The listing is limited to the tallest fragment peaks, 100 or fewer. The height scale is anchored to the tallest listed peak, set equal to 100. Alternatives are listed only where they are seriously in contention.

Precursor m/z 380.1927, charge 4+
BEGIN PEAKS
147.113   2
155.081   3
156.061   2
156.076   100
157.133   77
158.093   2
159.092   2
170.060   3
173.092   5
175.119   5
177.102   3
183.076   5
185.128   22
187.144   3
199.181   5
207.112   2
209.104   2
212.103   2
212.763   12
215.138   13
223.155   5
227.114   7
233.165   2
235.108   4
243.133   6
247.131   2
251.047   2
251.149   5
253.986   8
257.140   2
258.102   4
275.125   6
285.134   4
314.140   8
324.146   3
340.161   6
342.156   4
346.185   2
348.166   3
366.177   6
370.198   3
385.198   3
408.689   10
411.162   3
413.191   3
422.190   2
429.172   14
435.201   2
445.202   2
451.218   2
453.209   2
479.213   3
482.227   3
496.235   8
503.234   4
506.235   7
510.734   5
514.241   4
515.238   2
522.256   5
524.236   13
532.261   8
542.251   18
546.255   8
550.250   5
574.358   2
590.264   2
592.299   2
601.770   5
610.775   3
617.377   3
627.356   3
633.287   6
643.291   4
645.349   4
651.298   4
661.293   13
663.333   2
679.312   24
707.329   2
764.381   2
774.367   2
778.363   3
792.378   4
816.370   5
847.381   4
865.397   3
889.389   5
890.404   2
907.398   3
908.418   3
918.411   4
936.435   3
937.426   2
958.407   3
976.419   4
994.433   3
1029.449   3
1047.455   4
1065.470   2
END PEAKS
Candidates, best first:
#1 LAIEAGFHHIDSAH	99%
Formula: C68H100N20O20
Monoisotopic mass: 1516.7423 Da
Explained intensity: 60%
Bond coverage: 12 of 13
Protein match: Aldo-keto reductase family 1 member C2 (AKR1C2, P52895)
Location: 40-53
Organism: Homo sapiens
Measured neutral mass: 1516.742 Da
Residues whose order the peaks leave open: L1-A2
Ions assigned:
mz,ion
156.076,y1
157.133,a2
185.128,b2
209.104,y2-H2O
215.138,internal-IE-CO
223.155,internal-HI-CO
227.114,y2
243.133,internal-IE
247.131,internal-HH-CO
251.149,internal-HI
257.140,internal-FH-CO
275.125,internal-HH
285.134,internal-FH
314.140,y3
340.161,y6++
342.156,internal-GFH
366.177,internal-HID
408.689,y7++
411.162,y4-H2O
413.191,internal-AGFH
422.190,internal-FHH
429.172,y4
453.209,internal-HIDS
479.213,internal-GFHH
482.227,y8++
503.234,internal-HHID
510.734,y9++
542.251,y5
546.255,y10++
601.770,y11-H2O++
610.775,y11++
679.312,y6
816.370,y7

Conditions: Taxon: Homo sapiens. Conditions of this sample: strain: A549; material: cells; extract: streptavidin pull-down of biotinylated proteins. Enzyme: trypsin. Which instrument and fragmentation? Q Exactive HF and HCD.